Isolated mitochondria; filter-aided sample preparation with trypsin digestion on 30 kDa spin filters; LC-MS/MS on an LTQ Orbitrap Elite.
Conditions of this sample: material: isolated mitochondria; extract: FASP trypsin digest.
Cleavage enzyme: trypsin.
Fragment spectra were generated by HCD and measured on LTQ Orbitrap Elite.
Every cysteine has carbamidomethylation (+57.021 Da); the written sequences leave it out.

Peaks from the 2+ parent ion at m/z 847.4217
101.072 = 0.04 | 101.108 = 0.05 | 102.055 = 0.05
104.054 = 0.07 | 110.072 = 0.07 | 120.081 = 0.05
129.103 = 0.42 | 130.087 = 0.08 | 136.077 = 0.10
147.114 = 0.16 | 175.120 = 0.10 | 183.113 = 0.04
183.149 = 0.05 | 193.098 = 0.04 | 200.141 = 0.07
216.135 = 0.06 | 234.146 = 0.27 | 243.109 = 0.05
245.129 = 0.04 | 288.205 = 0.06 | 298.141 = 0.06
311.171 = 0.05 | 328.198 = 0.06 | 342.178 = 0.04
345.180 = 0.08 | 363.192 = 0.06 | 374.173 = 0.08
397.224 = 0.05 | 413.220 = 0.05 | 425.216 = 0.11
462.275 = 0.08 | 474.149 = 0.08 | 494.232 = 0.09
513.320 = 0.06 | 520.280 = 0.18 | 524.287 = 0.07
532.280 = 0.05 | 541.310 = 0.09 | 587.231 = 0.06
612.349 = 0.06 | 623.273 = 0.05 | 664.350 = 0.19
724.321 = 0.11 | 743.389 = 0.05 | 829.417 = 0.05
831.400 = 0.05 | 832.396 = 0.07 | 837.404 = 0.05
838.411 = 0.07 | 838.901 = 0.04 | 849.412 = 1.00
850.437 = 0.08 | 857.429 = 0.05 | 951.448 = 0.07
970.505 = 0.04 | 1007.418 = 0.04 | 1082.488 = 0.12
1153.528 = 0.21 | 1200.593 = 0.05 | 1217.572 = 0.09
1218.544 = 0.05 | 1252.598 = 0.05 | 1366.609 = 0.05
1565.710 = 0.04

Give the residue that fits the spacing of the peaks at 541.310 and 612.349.
The gap comes to 71.039. The residue that fits is alanine (A), residue mass 71.037.

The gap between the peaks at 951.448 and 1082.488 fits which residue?
The separation is 131.040, consistent with methionine (M) at residue mass 131.040.

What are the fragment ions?
y1 147.114; y2 234.146; y3 363.192; y4 494.232; y5 623.273; y6 724.321; y7 837.404; y8 951.448; y9 1082.488; y10 1153.528; y11 1252.598; y14 1565.710; b2 200.141; b3 328.198; b5 541.310; b6 612.349; b7 743.389; b8 857.429; b9 970.505; b11 1200.593; y1-H2O 129.103; y1-NH3 130.087; y2-H2O 216.135; y3-H2O 345.180; b2-NH3 183.113; b3-NH3 311.171; b4-NH3 425.216; b5-NH3 524.287; a1 101.108; a5 513.320; parent-H2O++ 838.411; parent-NH3++ 838.901; internal QN 243.109; internal QNV 342.178; immonium Q 101.072; immonium E 102.055; immonium M 104.054

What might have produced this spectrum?
KAQNVAMNLTEMESK
Reliability: 99%
Other contenders: none in contention

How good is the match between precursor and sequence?
With a calculated m/z of 847.4160, the error comes to +6.7 ppm.

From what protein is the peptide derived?
Ent3p (ENT3, A0A1D8PGL6), residues 22 to 36.

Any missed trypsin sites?
The sequence shows 1: after K1.

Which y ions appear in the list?
y1, y2, y3, y4, y5, y6, y7, y8, y9, y10, y11 and y14.